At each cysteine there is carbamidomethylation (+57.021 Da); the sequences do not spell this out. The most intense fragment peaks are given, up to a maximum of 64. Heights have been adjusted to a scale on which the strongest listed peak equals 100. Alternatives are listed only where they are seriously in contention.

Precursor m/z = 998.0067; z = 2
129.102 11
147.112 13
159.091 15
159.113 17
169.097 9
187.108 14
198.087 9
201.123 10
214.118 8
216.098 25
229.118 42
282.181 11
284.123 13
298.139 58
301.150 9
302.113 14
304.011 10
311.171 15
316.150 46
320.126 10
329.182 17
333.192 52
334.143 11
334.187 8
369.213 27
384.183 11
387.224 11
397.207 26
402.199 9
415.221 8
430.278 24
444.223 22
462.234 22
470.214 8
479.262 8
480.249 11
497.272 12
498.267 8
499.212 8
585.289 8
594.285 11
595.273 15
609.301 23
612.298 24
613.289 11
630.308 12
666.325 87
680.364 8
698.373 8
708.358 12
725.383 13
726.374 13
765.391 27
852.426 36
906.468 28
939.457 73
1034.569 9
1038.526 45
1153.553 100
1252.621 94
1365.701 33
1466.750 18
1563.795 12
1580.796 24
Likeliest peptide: LDSVNTLVDVSSVGFEWK
Posterior probability: 0.99
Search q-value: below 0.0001
From protein: Fibronectin type III domain protein (HCBAA847_1907, A0AAI8MNT0)
Peak identities:
* 147.112 = y_1
* 333.192 = y_2
* 462.234 = y_3
* 609.301 = y_4
* 666.325 = y_5
* 765.391 = y_6
* 852.426 = y_7
* 939.457 = y_8
* 1038.526 = y_9
* 1153.553 = y_10
* 1252.621 = y_11
* 1365.701 = y_12
* 1466.750 = y_13
* 1580.796 = y_14
* 229.118 = b_2
* 316.150 = b_3
* 415.221 = b_4
* 630.308 = b_6
* 129.102 = y_1-H2O
* 444.223 = y_3-H2O
* 298.139 = b_3-H2O
* 397.207 = b_4-H2O
* 612.298 = b_6-H2O
* 613.289 = b_6-NH3
* 725.383 = b_7-H2O
* 201.123 = a_2
* 387.224 = a_4
* 159.113 = int(SV-CO)
* 169.097 = int(SV-H2O)
* 187.108 = int(SV)
* 198.087 = int(NT-H2O)
* 214.118 = int(VN)
* 216.098 = int(NT)
* 301.150 = int(SVN)
* 311.171 = int(NTL-H2O)
* 329.182 = int(NTL)
* 334.143 = int(GFE)
* 402.199 = int(SVNT)
* 159.091 = imm(W)

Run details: Taxon: Helicobacter cinaedi CCUG 18818 = ATCC BAA-847. Proteome of Helicobacter cinaedi strain BAA-847 was profiled under standard culture conditions and after 24 h infection of M1-type macrophages derived from donor blood, to find proteins linked to pathogenicity and foam cell formation. Experimental condition: strain: ATCC BAA-847. Proteins were proteolysed with trypsin. The mass spectrometer was Q Exactive HF.